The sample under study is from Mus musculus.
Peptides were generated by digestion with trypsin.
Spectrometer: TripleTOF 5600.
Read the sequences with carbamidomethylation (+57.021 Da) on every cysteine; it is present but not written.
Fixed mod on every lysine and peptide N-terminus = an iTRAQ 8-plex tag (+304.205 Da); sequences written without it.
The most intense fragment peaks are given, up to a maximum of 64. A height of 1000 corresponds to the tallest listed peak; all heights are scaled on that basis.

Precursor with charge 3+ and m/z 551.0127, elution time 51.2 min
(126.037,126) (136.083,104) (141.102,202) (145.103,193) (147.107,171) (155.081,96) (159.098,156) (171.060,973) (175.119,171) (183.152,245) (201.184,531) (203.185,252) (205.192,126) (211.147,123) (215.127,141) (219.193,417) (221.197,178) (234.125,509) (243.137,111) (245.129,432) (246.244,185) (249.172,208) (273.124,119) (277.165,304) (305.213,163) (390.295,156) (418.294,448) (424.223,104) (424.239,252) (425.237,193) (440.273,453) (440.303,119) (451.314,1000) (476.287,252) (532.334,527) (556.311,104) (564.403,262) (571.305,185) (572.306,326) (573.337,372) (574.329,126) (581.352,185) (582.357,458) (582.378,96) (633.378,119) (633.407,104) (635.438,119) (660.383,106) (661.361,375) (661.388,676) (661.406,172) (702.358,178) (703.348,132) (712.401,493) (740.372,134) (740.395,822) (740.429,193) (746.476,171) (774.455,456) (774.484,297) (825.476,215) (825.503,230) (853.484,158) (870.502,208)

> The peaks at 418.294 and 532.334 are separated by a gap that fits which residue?
The distance between the peaks is 114.040, which fits the residue mass of asparagine (N), 114.043.

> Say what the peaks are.
y(1) 451.314 | b(3) 661.388 | b(2) 532.334 | b(4) 774.455 | b(1) 418.294 | y(2) 564.403 | b(5)-17 870.502 | y(4)-18 746.476 | tag ion 305.213 | a(1) 390.295 | a(3) 633.378 | y(3) 635.438

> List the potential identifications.
1. LNELLEAIK 99%